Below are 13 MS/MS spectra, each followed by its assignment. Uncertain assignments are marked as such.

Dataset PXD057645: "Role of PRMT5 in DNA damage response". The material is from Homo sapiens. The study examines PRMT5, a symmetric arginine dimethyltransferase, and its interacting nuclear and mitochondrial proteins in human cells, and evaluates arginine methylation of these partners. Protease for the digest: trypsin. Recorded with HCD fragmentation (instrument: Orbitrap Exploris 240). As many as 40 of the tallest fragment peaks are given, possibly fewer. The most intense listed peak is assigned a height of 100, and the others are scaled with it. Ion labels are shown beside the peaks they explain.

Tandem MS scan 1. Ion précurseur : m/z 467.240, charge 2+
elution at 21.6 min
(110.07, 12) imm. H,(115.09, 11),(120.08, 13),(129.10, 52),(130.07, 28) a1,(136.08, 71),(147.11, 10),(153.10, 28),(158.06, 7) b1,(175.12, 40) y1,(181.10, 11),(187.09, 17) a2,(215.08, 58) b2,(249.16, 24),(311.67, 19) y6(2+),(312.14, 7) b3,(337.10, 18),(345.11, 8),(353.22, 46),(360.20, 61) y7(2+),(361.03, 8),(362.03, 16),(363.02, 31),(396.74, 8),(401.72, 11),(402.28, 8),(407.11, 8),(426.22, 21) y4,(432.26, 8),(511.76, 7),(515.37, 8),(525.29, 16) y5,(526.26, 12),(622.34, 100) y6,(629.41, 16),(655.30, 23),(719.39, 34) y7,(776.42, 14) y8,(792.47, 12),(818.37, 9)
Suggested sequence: [Delta:H(2)C(2)]-MGPPVGGHR
How sure: 0.85
Also possible: anything else 0.15
Modified residues: an acetaldehyde adduct on the N-terminus | Bonds covered: 6 of 8 | Protein match: Heterogeneous nuclear ribonucleoprotein L (HNRNPL, P14866) | Position in protein: 345-353 | Neutral mass: 932.465 Da

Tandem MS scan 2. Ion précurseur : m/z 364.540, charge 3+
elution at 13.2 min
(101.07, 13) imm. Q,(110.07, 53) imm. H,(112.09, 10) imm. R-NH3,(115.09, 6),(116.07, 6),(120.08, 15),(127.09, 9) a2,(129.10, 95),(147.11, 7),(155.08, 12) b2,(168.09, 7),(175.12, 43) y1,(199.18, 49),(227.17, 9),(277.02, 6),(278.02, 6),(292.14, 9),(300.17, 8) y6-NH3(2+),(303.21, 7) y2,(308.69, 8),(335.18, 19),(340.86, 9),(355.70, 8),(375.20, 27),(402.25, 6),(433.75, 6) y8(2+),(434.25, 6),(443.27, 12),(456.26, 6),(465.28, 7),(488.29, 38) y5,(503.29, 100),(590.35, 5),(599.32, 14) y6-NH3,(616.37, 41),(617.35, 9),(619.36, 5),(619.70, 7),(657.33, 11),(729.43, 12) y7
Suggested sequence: [Delta:H(2)C(2)]-AGAHLQGGAKR
How sure: 0.85
Also possible: anything else 0.15
Modified residues: an acetaldehyde adduct on the N-terminus | Bonds covered: 6 of 10 | Protein match: Glyceraldehyde-3-phosphate dehydrogenase (GAPDH, P04406) | Position in protein: 108-118 | Neutral mass: 1090.598 Da

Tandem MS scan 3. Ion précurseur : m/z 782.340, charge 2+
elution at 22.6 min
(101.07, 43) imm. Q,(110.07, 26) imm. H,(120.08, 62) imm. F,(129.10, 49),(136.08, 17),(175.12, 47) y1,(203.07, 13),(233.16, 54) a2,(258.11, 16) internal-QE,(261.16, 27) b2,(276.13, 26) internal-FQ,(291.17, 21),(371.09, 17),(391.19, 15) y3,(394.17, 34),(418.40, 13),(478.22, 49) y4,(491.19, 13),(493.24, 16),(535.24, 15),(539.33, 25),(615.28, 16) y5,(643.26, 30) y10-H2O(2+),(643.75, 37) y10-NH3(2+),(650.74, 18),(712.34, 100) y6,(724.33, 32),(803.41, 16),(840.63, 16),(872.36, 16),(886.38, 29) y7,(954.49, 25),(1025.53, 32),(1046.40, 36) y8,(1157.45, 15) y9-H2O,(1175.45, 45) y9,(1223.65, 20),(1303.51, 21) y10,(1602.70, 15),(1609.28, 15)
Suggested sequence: LFQEC[Carbamidomethyl]C[Propionamide]PHSTDR
How sure: 0.90
Also possible: none in contention
Modified residues: carbamidomethylation on C5 and propionamide on C6 | Bonds covered: 9 of 11 | Protein match: Heterogeneous nuclear ribonucleoprotein K (HNRNPK, P61978) | Position in protein: 180-191 | Neutral mass: 1562.665 Da

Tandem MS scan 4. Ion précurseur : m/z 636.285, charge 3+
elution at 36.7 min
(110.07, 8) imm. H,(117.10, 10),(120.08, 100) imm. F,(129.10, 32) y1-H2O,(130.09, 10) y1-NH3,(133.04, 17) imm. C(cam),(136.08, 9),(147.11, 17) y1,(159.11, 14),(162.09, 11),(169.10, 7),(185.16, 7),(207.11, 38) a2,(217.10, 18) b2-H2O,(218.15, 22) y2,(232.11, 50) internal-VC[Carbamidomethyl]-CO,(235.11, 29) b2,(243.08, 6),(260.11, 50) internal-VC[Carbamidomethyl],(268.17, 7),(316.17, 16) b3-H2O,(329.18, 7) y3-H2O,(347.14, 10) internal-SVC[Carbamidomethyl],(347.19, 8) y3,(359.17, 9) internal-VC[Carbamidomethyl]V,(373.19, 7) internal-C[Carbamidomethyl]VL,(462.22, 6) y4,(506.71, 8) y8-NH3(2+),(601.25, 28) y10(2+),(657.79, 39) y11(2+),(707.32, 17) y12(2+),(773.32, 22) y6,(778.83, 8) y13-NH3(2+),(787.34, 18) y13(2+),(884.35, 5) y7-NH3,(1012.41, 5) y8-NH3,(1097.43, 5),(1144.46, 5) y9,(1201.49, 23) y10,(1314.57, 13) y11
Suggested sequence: FSVC[Carbamidomethyl]VLGDQQHC[Propionamide]DEAK
How sure: 0.75
Also possible: anything else 0.25
Neutral mass: 1905.833 Da

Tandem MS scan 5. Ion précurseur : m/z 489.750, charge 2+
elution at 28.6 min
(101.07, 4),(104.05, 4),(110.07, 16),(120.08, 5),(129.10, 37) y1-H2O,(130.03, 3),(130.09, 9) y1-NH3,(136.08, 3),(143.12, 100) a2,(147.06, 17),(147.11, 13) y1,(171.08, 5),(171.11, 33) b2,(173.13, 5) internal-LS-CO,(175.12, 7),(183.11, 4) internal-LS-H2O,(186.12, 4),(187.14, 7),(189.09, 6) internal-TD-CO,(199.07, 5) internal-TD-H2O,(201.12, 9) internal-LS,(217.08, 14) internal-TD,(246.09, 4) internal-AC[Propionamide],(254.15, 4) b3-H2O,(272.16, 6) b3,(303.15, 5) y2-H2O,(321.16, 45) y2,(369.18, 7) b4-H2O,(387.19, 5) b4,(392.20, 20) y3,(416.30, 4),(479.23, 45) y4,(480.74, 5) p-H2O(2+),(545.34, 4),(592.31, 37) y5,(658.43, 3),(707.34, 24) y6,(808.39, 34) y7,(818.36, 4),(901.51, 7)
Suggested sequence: GLTDLSAC[Propionamide]K
How sure: 0.90
Also possible: none in contention
Modified residues: propionamide on C8 | Bonds covered: 7 of 8 | Protein match: Nucleolar protein 56 (NOP56, O00567) | Position in protein: 135-143 | Neutral mass: 977.485 Da

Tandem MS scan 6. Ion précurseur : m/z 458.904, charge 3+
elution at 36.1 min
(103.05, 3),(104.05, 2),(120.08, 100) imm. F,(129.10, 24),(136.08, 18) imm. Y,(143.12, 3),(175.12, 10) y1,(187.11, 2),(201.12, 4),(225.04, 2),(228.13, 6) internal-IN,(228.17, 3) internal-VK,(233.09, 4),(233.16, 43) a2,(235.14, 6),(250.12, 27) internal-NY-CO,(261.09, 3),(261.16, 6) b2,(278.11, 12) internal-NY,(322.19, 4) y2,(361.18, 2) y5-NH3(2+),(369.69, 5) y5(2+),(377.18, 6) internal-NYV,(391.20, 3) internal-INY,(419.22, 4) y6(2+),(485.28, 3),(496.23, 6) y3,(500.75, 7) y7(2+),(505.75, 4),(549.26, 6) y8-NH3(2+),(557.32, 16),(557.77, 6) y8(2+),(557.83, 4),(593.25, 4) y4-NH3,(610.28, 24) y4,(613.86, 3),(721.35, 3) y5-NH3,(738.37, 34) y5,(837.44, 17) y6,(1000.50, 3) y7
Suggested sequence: FINYVKNC[Propionamide]FR
How sure: 0.90
Also possible: none in contention
Modified residues: propionamide on C8 | Bonds covered: 8 of 9 | Protein match: Nucleophosmin (NPM1, P06748) | Position in protein: 268-277 | Neutral mass: 1373.690 Da

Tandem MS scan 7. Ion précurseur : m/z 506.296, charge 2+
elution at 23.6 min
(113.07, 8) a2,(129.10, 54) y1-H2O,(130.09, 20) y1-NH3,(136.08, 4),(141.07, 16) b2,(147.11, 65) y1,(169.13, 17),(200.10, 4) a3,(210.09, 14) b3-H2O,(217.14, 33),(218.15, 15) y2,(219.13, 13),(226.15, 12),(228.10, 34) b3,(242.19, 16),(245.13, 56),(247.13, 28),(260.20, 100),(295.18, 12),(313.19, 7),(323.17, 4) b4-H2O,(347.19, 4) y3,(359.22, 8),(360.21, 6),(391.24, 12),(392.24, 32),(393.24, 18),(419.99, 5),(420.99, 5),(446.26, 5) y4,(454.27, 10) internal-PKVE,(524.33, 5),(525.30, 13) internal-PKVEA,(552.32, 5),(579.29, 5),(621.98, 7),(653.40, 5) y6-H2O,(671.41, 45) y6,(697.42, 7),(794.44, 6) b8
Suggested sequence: [Delta:H(2)C(2)]-GGSLPKVEAK
How sure: 0.80
Also possible: anything else 0.20
Neutral mass: 1010.577 Da

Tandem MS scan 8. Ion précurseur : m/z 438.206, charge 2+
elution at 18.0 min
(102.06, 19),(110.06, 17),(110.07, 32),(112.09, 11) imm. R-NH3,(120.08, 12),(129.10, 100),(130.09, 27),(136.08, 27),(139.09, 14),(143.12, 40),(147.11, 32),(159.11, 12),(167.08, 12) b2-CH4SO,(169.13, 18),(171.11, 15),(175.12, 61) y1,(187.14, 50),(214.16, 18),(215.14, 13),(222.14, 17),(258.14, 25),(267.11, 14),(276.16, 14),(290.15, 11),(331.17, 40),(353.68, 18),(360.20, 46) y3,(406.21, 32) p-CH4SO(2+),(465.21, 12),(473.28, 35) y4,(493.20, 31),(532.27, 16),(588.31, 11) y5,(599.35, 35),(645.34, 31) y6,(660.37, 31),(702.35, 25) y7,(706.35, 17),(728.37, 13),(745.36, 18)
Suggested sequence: [Delta:H(2)C(2)]-M[Oxidation]GGDIANR
How sure: 0.85
Also possible: anything else 0.15
Modified residues: an acetaldehyde adduct on the N-terminus and oxidation on M1 | Bonds covered: 6 of 7 | Protein match: Proliferation-associated protein 2G4 (PA2G4, Q9UQ80) | Position in protein: 23-30 | Neutral mass: 874.397 Da

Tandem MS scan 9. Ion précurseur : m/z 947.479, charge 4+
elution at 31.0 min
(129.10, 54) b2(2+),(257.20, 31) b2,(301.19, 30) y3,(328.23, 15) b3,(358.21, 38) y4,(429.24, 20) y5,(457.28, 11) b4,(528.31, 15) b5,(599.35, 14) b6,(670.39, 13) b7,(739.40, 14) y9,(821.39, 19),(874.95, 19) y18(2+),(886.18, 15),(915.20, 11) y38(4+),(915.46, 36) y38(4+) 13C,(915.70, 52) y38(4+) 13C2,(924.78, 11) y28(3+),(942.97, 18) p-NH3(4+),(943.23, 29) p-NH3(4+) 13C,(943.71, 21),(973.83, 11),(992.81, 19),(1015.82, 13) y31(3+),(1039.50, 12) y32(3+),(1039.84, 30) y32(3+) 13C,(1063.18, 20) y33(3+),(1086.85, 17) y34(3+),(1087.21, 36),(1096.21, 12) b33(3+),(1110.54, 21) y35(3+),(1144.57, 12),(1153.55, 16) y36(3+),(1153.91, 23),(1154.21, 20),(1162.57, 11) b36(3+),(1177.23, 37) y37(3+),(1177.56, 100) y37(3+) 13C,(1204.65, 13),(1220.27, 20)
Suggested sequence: KKAEAAAAAMATPARPGEAEDAAERPLQDEPAAAAGPGK at M+1
How sure: 0.90
Also possible: none in contention
Modified residues: none | Bonds covered: 15 of 38 | Protein match: Zinc finger CCHC domain-containing protein 3 (ZCCHC3, Q9NUD5) | Position in protein: 124-162 | Neutral mass: 3785.887 Da (M+1 peak)

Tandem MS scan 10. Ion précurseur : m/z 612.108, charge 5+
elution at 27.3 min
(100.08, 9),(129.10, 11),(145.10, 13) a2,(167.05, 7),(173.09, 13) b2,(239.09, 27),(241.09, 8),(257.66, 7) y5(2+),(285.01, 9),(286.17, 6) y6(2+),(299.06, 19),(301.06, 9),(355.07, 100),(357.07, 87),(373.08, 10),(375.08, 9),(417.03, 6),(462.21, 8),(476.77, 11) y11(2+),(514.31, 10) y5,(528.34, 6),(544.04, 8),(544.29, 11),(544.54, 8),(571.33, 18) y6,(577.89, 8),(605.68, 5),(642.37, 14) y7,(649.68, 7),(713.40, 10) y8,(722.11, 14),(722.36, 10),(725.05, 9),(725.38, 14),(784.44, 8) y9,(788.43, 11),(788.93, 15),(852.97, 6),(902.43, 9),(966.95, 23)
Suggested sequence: ATPARPGEAEDAAERPLQDEPAAAAGPGKGR
How sure: 0.60
Also possible: anything else 0.40
Neutral mass: 3055.504 Da

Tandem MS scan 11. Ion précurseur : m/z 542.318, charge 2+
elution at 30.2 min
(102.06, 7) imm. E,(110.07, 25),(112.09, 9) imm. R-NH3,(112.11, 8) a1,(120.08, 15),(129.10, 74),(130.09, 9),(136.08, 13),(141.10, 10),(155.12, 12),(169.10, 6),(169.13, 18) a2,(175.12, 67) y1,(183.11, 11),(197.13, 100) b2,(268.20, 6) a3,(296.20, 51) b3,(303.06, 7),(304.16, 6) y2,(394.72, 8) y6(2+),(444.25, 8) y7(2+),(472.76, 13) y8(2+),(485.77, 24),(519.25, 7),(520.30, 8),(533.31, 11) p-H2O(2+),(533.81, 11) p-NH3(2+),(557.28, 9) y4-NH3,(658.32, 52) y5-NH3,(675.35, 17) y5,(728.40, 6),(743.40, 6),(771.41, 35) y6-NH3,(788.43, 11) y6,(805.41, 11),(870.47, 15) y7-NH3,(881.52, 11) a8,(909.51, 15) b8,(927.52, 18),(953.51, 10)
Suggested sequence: [Delta:H(2)C(2)]-IGVITNRER
How sure: 0.70
Also possible: anything else 0.30
Neutral mass: 1082.621 Da

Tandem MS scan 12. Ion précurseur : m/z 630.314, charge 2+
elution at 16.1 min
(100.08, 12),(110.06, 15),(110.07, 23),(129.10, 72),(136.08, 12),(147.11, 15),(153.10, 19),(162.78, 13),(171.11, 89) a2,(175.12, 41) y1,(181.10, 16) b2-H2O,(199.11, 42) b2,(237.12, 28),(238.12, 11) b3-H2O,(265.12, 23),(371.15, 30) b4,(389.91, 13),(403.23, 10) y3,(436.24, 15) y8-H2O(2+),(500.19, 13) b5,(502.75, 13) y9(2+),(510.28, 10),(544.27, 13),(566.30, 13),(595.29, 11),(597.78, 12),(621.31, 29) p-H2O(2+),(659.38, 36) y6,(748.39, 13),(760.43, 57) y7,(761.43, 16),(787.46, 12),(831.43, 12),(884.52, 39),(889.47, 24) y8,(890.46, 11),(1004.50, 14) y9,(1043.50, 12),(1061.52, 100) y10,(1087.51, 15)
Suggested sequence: [Delta:H(2)C(2)]-ATGDETGAKVER
How sure: 0.80
Also possible: anything else 0.20
Neutral mass: 1258.613 Da

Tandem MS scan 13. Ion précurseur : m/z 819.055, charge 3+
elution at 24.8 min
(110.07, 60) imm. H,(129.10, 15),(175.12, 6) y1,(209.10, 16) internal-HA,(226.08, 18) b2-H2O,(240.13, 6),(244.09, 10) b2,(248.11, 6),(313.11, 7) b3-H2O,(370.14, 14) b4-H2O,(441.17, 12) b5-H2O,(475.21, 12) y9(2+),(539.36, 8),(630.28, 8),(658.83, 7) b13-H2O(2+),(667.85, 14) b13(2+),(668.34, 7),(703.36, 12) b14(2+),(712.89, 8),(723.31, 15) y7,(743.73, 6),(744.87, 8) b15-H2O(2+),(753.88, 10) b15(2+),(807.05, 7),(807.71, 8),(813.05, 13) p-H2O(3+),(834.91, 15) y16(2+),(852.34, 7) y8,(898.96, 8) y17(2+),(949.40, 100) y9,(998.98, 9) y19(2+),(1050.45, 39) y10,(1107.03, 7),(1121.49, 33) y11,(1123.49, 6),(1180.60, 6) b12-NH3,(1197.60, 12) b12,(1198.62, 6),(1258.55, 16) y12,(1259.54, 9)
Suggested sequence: ENSGAAEKPVTIHATPEGTSEACR
How sure: 0.90
Also possible: none in contention
Modified residues: none | Bonds covered: 11 of 23 | Protein match: Insulin-like growth factor 2 mRNA-binding protein 2 (IGF2BP2, Q9Y6M1) | Position in protein: 233-256 | Neutral mass: 2454.143 Da